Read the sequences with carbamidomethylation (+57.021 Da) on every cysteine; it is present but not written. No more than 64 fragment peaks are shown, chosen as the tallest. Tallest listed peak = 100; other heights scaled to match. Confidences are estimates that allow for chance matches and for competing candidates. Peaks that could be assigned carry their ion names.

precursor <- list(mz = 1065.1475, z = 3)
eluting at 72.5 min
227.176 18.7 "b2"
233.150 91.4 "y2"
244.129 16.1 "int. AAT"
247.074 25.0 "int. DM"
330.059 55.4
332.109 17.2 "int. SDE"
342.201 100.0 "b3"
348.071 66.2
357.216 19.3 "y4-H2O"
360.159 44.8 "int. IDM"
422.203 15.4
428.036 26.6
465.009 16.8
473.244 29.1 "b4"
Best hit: LIDMLEDCDDVQEVYHNGEISDEVAATL (low, 60%)
Neutral mass: 3192.421 Da

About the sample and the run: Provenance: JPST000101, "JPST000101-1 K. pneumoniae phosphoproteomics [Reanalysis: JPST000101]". Species of origin: Klebsiella pneumoniae. Phosphoproteomics of bacteria using a phosphopeptide enrichment protocol designed to identify over 1000 phosphopeptides from a single bacterial sample, used to define serine/threonine phosphorylation motifs. Sample details: extract: phosphopeptide enrichment. The proteins had been digested by trypsin. Measured on TripleTOF 5600.